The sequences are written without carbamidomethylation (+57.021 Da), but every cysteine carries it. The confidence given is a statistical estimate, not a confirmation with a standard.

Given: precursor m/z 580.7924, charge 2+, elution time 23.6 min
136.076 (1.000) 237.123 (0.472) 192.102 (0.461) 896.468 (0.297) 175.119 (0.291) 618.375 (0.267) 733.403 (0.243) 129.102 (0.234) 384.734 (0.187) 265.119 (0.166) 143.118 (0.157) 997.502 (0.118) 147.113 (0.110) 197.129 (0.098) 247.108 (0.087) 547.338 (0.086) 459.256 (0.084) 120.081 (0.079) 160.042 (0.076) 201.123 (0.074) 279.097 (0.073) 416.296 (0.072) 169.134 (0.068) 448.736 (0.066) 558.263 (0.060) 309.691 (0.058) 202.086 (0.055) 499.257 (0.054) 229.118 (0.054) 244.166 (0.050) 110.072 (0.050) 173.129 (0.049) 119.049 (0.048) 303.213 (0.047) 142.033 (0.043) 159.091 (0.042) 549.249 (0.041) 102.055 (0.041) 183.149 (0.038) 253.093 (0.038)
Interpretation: YTYDAMLKR (0.99)
PTMs: none | Formula: C52H81N13O15S | Error: +0.6 ppm | Backbone bonds with an ion: 8 of 8 | Species: Salmo salar | Observed mass: 1159.570 Da | Order not shown by the fragments: none
Fragment ions:
- imm. Y, 136.076
- y1, 175.119
- a2, 237.123
- b2-18, 247.108
- b2, 265.119
- internal-YD, 279.097
- y2, 303.213
- y5^2, 309.691
- y3, 416.296
- y7^2, 448.736
- y8^2, 499.257
- y4, 547.338
- y5, 618.375
- y6, 733.403
- y7, 896.468
- y8, 997.502

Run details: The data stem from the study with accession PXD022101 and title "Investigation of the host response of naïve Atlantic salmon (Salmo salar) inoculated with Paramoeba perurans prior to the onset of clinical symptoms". organism=Salmo salar. Experimental condition: material: blood serum. Digestion enzyme: trypsin. The mass spectrometer used was Q Exactive, with HCD as the fragmentation method.